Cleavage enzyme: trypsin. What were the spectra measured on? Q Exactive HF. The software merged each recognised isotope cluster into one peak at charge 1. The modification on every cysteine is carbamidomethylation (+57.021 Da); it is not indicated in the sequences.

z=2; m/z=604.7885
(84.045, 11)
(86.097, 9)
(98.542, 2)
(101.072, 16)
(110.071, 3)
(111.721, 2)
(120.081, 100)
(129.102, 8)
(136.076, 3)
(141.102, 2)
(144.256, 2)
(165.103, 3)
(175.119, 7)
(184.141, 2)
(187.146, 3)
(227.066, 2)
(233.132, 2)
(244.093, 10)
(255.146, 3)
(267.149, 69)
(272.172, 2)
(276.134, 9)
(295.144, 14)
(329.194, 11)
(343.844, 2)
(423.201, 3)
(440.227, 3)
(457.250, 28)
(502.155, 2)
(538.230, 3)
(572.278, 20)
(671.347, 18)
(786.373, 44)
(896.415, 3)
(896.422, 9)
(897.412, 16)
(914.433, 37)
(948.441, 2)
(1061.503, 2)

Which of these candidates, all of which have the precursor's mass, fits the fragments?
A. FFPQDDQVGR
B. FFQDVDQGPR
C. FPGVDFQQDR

B; FFQDVDQGPR.

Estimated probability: 0.99
Fragment matches:
120.081 F immonium
267.149 a2
786.373 y7
914.433 y8
457.250 y4
572.278 y5
671.347 y6
101.072 Q immonium
897.412 y8-NH3
295.144 b2
329.194 y3
84.045 Q-NH3 immonium
244.093 int QD
276.134 int FQ
896.422 y8-H2O
175.119 y1
440.227 y4-NH3
255.146 y2-NH3
538.230 b4
423.201 b3
272.172 y2
1061.503 y9